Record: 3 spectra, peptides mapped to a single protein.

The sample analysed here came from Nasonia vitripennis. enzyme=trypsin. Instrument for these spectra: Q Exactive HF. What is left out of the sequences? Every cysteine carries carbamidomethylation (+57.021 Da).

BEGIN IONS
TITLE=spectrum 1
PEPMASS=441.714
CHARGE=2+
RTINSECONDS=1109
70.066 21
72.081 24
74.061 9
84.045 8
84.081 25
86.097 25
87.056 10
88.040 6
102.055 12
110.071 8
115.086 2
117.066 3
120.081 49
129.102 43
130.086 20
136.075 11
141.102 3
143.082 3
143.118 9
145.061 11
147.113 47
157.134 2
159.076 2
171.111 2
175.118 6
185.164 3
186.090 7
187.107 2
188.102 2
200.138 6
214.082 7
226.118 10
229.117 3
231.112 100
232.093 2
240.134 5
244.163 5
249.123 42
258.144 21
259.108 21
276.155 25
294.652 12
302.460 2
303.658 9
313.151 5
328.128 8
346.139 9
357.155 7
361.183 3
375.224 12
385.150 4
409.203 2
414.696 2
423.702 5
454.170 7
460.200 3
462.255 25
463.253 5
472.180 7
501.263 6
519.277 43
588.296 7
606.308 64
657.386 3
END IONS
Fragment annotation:
y1 +K	147.11
y2 +E	276.16
y3 +V	375.22
y4 +S	462.26
y5 +G	519.28
y6 +S	606.31
y6(2+)	303.66
y1-18	129.10
y1-17	130.09
y2-18	258.14
y5-18	501.26
y6-18	588.30
y6-18(2+)	294.65
b2-18	259.11
b3-18	346.14
a1	102.06
a2	249.12
SG-28 internal	117.07
SG internal	145.06
SV internal	187.11
SGS-18 internal	214.08
VE internal	229.12
SGS internal	232.09
imm(V)	72.08
imm(E-18)	84.05
imm(K-17)	84.08
imm(F)	120.08
Leading candidate: EFSGSVEK (0.99)

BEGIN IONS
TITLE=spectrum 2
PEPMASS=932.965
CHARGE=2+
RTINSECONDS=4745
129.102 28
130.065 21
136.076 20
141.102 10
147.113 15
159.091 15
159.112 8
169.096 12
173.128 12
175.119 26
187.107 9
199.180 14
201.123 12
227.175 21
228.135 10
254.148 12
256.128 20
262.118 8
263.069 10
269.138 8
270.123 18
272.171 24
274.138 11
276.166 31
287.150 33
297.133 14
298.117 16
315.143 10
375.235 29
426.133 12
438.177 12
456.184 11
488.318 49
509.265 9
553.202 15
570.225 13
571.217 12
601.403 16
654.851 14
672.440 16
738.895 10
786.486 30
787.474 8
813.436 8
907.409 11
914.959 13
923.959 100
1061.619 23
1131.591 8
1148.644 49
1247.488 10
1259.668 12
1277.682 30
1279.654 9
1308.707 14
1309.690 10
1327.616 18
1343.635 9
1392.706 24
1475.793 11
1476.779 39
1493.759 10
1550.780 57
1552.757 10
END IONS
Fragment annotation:
y1 +R	175.12
y2 +T	276.17
y3 +V	375.24
y4 +L	488.32
y5 +I	601.40
y6 +A	672.44
y7 +N	786.49
y9 +QF	1061.62
y10 +S	1148.64
y11 +E	1277.68
y12 +D	1392.71
y13 +T	1493.76
y14 +G	1550.78
b2 +QW	315.14
y11-18	1259.67
b2-18	297.13
b2-17	298.12
b4-17	456.18
b5-18	570.23
b5-17	571.22
b11-17	1247.49
a2	287.15
precursor-18(2+)	923.96
VT-28 internal	173.13
IL-28 internal	199.18
VT internal	201.12
IL internal	227.18
FN internal	262.12
imm(W)	159.09
Leading candidate: QWGTDESQFNAILVTR (0.99)

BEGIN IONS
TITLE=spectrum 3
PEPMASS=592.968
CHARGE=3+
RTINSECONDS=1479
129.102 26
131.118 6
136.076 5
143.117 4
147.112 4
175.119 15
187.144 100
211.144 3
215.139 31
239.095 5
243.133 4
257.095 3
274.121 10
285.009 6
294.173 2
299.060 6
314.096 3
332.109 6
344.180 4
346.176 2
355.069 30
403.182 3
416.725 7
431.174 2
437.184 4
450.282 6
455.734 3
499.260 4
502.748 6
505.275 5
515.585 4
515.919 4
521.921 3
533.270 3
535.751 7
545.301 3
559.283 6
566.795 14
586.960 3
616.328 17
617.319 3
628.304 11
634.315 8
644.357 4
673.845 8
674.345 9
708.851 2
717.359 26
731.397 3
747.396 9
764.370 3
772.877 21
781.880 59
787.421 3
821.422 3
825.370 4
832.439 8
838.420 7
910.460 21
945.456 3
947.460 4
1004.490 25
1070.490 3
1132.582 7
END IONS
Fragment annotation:
y1 +R	175.12
y3 +FK	450.28
y4(2+) +H	294.17
y5 +G	644.36
y6 +S	731.40
y7 +T	832.44
y7(2+)	416.73
y8 +D	947.46
y9 +G	1004.49
y9(2+)	502.75
y10 +K	1132.58
y10(2+)	566.80
y11(2+) +V	616.33
y12(2+) +D	673.85
y13(2+) +S	717.36
y14(2+) +E	781.88
y15(2+) +L	838.42
y15(3+)	559.28
b2 +TL	215.14
b3 +E	344.18
b9	945.46
y13-17(2+)	708.85
y14-18(2+)	772.88
a2	187.14
precursor-18(3+)	586.96
LE internal	243.13
ESD-18 internal	314.10
ESD internal	332.11
ESDV internal	431.17
y12(2+) 13C	674.35
Leading candidate: TLESDVKGDTSGHFKR (0.99)

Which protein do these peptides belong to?
Annexin (100113651, A0A7M7GD71).

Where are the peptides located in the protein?
TLESDVKGDTSGHFKR (142-157), QWGTDESQFNAILVTR (192-207), EFSGSVEK (234-241).

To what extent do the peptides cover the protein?
12%, that is 40 of 324 residues.